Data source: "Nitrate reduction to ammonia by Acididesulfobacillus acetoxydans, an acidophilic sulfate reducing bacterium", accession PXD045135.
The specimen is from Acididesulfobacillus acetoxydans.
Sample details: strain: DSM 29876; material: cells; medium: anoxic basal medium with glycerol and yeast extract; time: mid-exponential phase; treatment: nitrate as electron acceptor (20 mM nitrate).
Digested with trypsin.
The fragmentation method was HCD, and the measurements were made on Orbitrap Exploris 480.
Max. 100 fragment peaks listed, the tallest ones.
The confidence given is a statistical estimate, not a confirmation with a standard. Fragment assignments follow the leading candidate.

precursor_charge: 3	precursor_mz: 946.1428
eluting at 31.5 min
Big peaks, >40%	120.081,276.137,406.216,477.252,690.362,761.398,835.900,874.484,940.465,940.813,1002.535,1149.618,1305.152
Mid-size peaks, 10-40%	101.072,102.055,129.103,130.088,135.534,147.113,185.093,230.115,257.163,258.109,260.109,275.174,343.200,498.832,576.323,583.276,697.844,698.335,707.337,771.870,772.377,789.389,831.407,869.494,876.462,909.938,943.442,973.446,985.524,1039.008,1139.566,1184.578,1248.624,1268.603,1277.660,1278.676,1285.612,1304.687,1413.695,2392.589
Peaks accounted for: 147.11 y1 | 275.17 y2 | 406.22 y3 | 477.25 y4 | 576.32 y5 | 690.36 y6 | 761.40 y7 | 874.48 y8 | 1002.54 y9 | 1149.62 y10 | 1277.66 y11 | 230.12 b2 | 343.20 b3 | 869.49 b7 | 129.10 y1-18 | 130.09 y1-17 | 257.16 y2-18 | 985.52 y9-17 | 583.28 b5-17 | 697.84 b12-18^2 | 698.34 b12-17^2 | 771.87 b13-17^2 | 835.90 b14-17^2 | 973.45 b16-17^2 | 101.07 a1 | 940.47 precursor-17^3 | 258.11 internal QE | 260.11 internal MQ | 276.14 internal QF | 102.06 Imm-E | 120.08 Imm-F | 772.38 b13-17^2 13C
Putative peptide: QTLQEIRNGDEQFQFQLANVAMQK
Reliability: 99%
Close rivals: none
Theoretical neutral mass: 2835.3974 Da; Bonds covered: 14 of 23; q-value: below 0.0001; Taxon: Acididesulfobacillus acetoxydans; Order not fixed by the main ion series: Q1-T2, Q4-R7, N8-F13